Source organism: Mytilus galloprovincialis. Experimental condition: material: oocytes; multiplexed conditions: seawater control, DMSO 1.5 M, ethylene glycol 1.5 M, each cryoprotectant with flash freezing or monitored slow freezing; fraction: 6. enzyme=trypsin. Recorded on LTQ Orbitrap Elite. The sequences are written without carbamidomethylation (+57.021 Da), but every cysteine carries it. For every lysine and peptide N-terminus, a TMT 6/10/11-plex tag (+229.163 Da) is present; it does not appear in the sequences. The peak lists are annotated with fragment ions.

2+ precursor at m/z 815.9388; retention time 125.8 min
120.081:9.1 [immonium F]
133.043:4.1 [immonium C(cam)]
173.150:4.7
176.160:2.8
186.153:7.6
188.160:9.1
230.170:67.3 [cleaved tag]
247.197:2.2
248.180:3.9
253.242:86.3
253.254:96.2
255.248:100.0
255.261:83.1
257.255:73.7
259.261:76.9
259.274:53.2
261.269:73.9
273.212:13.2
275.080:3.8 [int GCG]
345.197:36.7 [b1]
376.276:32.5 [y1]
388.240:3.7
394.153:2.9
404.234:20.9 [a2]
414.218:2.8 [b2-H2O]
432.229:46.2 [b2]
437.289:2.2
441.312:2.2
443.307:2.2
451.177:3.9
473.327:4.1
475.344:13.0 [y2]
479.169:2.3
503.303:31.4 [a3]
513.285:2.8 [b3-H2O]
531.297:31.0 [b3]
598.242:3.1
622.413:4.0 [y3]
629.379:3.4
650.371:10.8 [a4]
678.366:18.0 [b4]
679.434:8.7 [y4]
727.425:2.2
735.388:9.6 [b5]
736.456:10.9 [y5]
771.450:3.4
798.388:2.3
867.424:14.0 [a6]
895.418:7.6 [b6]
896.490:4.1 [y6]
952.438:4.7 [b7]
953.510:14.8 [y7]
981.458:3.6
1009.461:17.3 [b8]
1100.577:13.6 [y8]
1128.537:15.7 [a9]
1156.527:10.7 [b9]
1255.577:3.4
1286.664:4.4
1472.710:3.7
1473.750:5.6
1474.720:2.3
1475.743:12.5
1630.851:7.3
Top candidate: DSVFGCGGFVK, probability 0.99
PTMs: only the fixed ones
Chemical formula: C68[13C]8H117N15[15N]2O20S
Calculated monoisotopic mass: 1629.8591 Da
Bond coverage: 10 of 10
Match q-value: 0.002
Stretches of unproven order: none